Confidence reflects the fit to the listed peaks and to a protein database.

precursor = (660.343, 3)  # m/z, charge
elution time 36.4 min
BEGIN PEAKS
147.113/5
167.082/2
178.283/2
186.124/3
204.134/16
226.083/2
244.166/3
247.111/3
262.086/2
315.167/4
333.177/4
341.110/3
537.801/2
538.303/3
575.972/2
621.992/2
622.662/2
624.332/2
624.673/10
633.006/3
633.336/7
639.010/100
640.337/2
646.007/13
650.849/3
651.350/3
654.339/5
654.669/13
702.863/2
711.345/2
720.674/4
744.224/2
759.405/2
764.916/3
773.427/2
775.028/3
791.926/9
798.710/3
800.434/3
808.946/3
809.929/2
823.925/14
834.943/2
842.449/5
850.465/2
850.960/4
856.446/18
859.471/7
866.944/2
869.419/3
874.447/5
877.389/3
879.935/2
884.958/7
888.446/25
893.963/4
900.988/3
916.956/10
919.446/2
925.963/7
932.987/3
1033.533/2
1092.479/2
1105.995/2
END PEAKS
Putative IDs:
  (carb)-AM(ox)TALARFRQAQLEEGK (prob. 0.85)
Elemental formula: C83H139N27O27S | Cleavages seen: 9 of 16 | Precursor neutral mass: 1978.007 Da
Fragment assignments: y1 147.113, y2-H2O 186.124, y2 204.134, b2 262.086, y3-H2O 315.167, y3 333.177, prec-CH4SO^3+ 639.010, prec-H2O^3+ 654.339, prec-NH3^3+ 654.669, b12^2+ 702.863, b13^2+ 759.405, y13-NH3^2+ 764.916, y13^2+ 773.427, y14-NH3^2+ 800.434, y14^2+ 808.946, b14^2+ 823.925, y15-H2O^2+ 850.465, y15-NH3^2+ 850.960, y15^2+ 859.471, b15-NH3^2+ 879.935, b15^2+ 888.446, y16-CH4SO^2+ 900.988, b16^2+ 916.956, y16^2+ 932.987

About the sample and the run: Organisms in this study: Homo sapiens and Mus musculus. Experimental condition: genotype: JMJD5 catalytically dead mutant. Peptides were produced with trypsin as the protease. Instrument = Orbitrap Fusion Lumos; fragmentation = HCD.